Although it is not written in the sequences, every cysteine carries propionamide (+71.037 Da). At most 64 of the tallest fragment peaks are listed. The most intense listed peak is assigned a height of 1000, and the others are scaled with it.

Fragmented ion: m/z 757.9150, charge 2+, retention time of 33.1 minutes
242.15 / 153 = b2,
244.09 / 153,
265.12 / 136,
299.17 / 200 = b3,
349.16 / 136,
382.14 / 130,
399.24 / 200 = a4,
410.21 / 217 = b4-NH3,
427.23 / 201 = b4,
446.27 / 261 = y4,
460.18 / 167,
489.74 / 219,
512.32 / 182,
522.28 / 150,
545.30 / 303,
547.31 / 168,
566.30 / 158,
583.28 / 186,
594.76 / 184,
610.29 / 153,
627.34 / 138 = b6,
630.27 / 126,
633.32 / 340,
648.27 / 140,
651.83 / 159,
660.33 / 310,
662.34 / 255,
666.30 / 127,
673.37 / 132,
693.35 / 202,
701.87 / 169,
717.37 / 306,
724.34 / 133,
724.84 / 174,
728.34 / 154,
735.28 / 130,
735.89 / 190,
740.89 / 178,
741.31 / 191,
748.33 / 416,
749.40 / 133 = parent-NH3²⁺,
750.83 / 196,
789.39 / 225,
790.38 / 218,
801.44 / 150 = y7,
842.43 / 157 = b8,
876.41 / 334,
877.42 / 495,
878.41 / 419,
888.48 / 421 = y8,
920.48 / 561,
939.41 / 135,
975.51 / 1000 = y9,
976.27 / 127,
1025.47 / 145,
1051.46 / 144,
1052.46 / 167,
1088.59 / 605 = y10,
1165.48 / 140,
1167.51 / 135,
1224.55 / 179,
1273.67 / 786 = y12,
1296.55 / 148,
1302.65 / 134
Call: LQGQISSQQVAVEK
Probability correct: 99%
Other possibilities: none found
PTMs: none
Calculated monoisotopic mass: 1513.8100 Da
Mass error: +3.6 ppm
Explained intensity: 31%
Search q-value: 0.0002
Source protein: Dystonin (DST, Q03001)
Taxon: Homo sapiens
Measured neutral mass: 1513.815 Da
Peptide ends: one end was not made by the enzyme

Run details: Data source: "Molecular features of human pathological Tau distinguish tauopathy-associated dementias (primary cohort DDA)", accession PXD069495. Derived from Homo sapiens. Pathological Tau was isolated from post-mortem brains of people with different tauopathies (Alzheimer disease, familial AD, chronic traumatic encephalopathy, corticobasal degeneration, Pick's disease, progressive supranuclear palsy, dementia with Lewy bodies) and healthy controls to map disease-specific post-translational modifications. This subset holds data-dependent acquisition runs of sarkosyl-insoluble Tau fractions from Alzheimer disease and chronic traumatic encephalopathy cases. Sample conditions: material: cerebral cortex; clinical group: Alzheimer disease; extract: sarkosyl-insoluble fraction. The proteins underwent trypsin digestion. Which instrument? timsTOF Pro.